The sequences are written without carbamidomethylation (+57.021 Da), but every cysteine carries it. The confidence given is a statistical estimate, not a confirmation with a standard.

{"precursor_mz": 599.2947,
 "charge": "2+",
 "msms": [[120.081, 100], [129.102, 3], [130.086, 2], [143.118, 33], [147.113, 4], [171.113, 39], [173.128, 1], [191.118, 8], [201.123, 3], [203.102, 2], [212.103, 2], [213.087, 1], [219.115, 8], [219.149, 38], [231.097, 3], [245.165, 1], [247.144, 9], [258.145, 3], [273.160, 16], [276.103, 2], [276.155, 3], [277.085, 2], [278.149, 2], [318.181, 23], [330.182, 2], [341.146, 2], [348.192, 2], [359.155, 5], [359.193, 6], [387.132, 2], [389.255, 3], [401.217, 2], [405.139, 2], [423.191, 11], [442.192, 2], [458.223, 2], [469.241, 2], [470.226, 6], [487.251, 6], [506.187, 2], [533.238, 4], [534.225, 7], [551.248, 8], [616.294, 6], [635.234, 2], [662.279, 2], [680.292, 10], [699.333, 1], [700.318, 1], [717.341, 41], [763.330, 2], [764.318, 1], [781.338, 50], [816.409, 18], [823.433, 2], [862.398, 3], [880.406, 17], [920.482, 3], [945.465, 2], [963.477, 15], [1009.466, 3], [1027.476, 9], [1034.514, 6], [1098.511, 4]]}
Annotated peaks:
120.081,imm F
781.338,y6
717.341,y6-CH4SO
171.113,b2
219.149,internal FV-CO
143.118,a2
318.181,b3
816.409,y7-CH4SO
880.406,y7
963.477,y8-CH4SO
423.191,y3
680.292,y5
247.144,internal FV
1027.476,y8
551.248,y4
534.225,y4-NH3
359.193,y3-CH4SO
616.294,y5-CH4SO
1034.514,y9-CH4SO
487.251,y4-CH4SO
359.155,internal TEQ
533.238,y4-H2O
147.113,y1
1098.511,y9
129.102,y1-H2O
862.398,y7-H2O
276.155,y2
1009.466,y8-H2O
231.097,internal TE
201.123,internal VT
258.145,y2-H2O
348.192,internal FVT
341.146,internal TEQ-H2O
763.330,y6-H2O
458.223,internal VTEQ
662.279,y5-H2O
277.085,internal M(+15.99)E
276.103,internal QM(+15.99)
130.086,y1-NH3
330.182,internal FVT-H2O
203.102,internal TE-CO
764.318,y6-NH3
173.128,internal VT-CO
213.087,internal TE-H2O
Sequence: VAFVTEQM(+15.99)EK, confident
Modifications: oxidation on M8; Theoretical neutral mass: 1196.5747 Da; Precursor error: +0.1 ppm; Share of listed intensity explained: 88%; Cleavages seen: 9 of 9; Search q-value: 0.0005; Species: Spodoptera frugiperda

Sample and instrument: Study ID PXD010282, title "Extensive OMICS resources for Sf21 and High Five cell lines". The study covers Spodoptera frugiperda and Trichoplusia ni. Recorded for this sample: strain: Sf21; material: cells; extract: tryptic peptides, high pH reversed-phase prefractionated; method: MaxQuant Andromeda peak list, HCD FTMS. Peptides were generated by digestion with trypsin. Fragments with a clear isotope pattern were recalculated as singly charged ions.